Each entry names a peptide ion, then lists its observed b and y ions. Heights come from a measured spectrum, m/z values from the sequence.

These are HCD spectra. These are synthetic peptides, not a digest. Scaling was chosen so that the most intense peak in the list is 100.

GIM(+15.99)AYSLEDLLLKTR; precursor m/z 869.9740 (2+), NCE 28
171.113	13	b(2)
175.119	9	y(1)
276.167	22	y(2)
318.148	57	b(3)
389.185	39	b(4)
404.262	26	y(3)
517.346	22	y(4)
552.249	17	b(5)
630.430	13	y(5)
639.281	9	b(6)
675.885	13	y(11) 2+
711.404	13	y(12) 2+
743.514	26	y(6)
784.921	70	y(13) 2+
841.463	4	y(14) 2+
858.541	26	y(7)
987.583	43	y(8)
996.434	4	b(9)
1100.667	35	y(9)
1109.518	9	b(10)
1187.699	100	y(10)
1222.602	4	b(11)
1350.763	43	y(11)
1421.800	39	y(12)

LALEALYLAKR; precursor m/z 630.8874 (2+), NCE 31
175.119	41	y(1)
185.128	57	b(2)
298.213	22	b(3)
303.214	9	y(2)
374.251	25	y(3)
417.763	8	y(7) 2+
427.255	20	b(4)
482.285	22	y(8) 2+
487.335	32	y(4)
498.292	25	b(5)
538.827	100	y(9) 2+
574.345	47	y(10) 2+
611.376	8	b(6)
650.398	69	y(5)
763.482	54	y(6)
774.440	9	b(7)
834.520	79	y(7)
963.562	62	y(8)
1076.646	33	y(9)
1147.683	12	y(10)

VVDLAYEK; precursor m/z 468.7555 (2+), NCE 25
147.113	1	y(1)
199.144	28	b(2)
276.155	3	y(2)
314.171	7	b(3)
419.221	2	y(7) 2+
439.219	5	y(3)
510.256	8	y(4)
623.340	10	y(5)
738.367	100	y(6)
837.435	19	y(7)

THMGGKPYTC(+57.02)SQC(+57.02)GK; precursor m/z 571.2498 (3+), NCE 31
147.113	13	y(1)
204.134	9	y(2)
239.114	100	b(2)
355.176	3	b(7) 2+
364.165	15	y(3)
370.154	25	b(3)
427.176	2	b(4)
436.708	5	b(8) 2+
484.197	3	b(5)
487.232	1	b(9) 2+
492.223	4	y(4)
550.729	20	y(9) 2+
567.247	2	b(10) 2+
579.255	11	y(5)
610.763	2	b(11) 2+
612.292	6	b(6)
614.776	6	y(10) 2+
643.287	4	y(11) 2+
671.798	34	y(12) 2+
674.792	2	b(12) 2+
737.318	85	y(13) 2+
739.286	16	y(6)
805.847	2	y(14) 2+
840.334	22	y(7)
1003.397	8	y(8)
1100.450	52	y(9)
1342.588	1	y(12)

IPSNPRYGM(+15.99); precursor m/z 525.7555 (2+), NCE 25
166.053	2	y(1)
211.144	6	b(2)
298.176	2	b(3)
412.219	4	b(4)
469.213	100	y(8) 2+
639.292	13	y(5)
753.335	6	y(6)
840.367	19	y(7)
937.420	13	y(8)

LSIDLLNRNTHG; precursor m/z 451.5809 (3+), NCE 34
201.123	100	b(2)
213.098	64	y(2)
314.146	12	y(3)
406.212	15	y(7) 2+
429.234	10	b(4)
462.754	54	y(8) 2+
520.268	61	y(9) 2+
576.810	15	y(10) 2+
584.290	13	y(5)
620.326	45	y(11) 2+
698.333	58	y(6)
811.417	60	y(7)
924.501	29	y(8)
1039.528	68	y(9)

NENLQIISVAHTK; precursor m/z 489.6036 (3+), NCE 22
244.093	21	b(2)
321.682	16	y(6) 2+
378.224	26	y(7) 2+
434.766	11	y(8) 2+
456.257	16	y(4)
471.220	11	b(4)
498.795	11	y(9) 2+
555.325	26	y(5)
599.278	21	b(5)
612.359	63	y(11) 2+
642.357	100	y(6)
676.880	16	y(12) 2+
712.362	42	b(6)
755.441	32	y(7)
868.525	16	y(8)

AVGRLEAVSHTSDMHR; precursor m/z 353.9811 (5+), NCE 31
156.593	27	y(2) 2+
171.113	21	b(2)
175.119	100	y(1)
222.113	49	y(3) 2+
279.626	4	y(4) 2+
295.133	7	y(7) 3+
312.178	97	y(2)
313.685	2	b(6) 2+
323.142	8	y(5) 2+
324.143	9	y(8) 3+
373.666	11	y(6) 2+
442.196	35	y(7) 2+
443.218	68	y(3)
485.712	28	y(8) 2+
532.595	20	y(14) 3+
535.246	5	y(9) 2+
558.245	25	y(4)
570.764	6	y(10) 2+
626.362	45	b(6)
635.286	2	y(11) 2+
645.277	66	y(5)
746.325	91	y(6)
883.384	6	y(7)
970.416	5	y(8)

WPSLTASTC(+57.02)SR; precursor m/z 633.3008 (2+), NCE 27
175.119	4	y(1)
284.139	18	b(2)
371.171	11	b(3)
422.182	7	y(3)
448.219	1	y(8) 2+
484.255	7	b(4)
491.735	1	y(9) 2+
523.229	15	y(4)
540.261	100	y(10) 2+
585.303	2	b(5)
610.261	43	y(5)
656.340	4	b(6)
681.298	53	y(6)
782.346	75	y(7)
895.430	41	y(8)
982.462	73	y(9)
1079.515	53	y(10)

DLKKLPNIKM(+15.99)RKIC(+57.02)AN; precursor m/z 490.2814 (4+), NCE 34
133.061	100	y(1)
204.098	7	y(2)
229.118	15	b(2)
299.700	5	b(5) 2+
348.226	3	b(6) 2+
357.213	26	b(3)
364.129	4	y(3)
405.248	4	b(7) 2+
451.939	17	b(11) 3+
454.244	11	y(11) 3+
454.726	1	y(7) 2+
485.308	9	b(4)
491.939	2	y(12) 3+
494.638	2	b(12) 3+
518.773	5	y(8) 2+
532.332	4	b(13) 3+
534.637	5	y(13) 3+
575.315	6	y(9) 2+
577.336	16	y(14) 3+
585.676	4	b(14) 3+
598.392	9	b(5)
609.355	11	b(15) 3+
615.030	2	y(15) 3+
632.337	5	y(10) 2+
677.405	2	b(11) 2+
680.863	15	y(11) 2+
737.405	5	y(12) 2+
801.453	4	y(13) 2+

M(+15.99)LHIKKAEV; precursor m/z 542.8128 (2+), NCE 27
261.127	10	b(2)
398.186	20	b(3)
412.753	51	y(7) 2+
446.261	17	y(4)
484.273	100	b(8) 2+
574.356	21	y(5)
687.440	22	y(6)
767.460	15	b(6)
824.499	33	y(7)
838.497	16	b(7)

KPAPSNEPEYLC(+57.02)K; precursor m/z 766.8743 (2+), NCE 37
147.113	22	y(1)
226.155	21	b(2)
297.192	23	b(3)
307.143	100	y(2)
394.245	2	b(4)
411.211	2	b(8) 2+
420.228	23	y(3)
475.733	4	b(9) 2+
481.277	2	b(5)
557.264	2	b(10) 2+
583.291	21	y(4)
595.320	4	b(6)
618.782	18	y(10) 2+
702.827	3	y(12) 2+
712.333	2	y(5)
724.362	26	b(7)
809.386	65	y(6)
821.415	2	b(8)
938.429	5	y(7)
950.458	33	b(9)
1052.472	8	y(8)
1113.521	25	b(10)
1139.504	16	y(9)
1226.605	14	b(11)
1236.557	30	y(10)
1307.594	9	y(11)
1386.636	2	b(12)
1404.646	6	y(12)

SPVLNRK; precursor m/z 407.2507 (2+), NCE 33
147.113	4	y(1)
185.092	28	b(2)
265.674	2	y(4) 2+
284.160	9	b(3)
303.214	3	y(2)
315.208	6	y(5) 2+
334.198	2	b(6) 2+
363.735	52	y(6) 2+
397.245	1	b(4)
417.257	26	y(3)
530.341	100	y(4)
629.409	77	y(5)
726.462	7	y(6)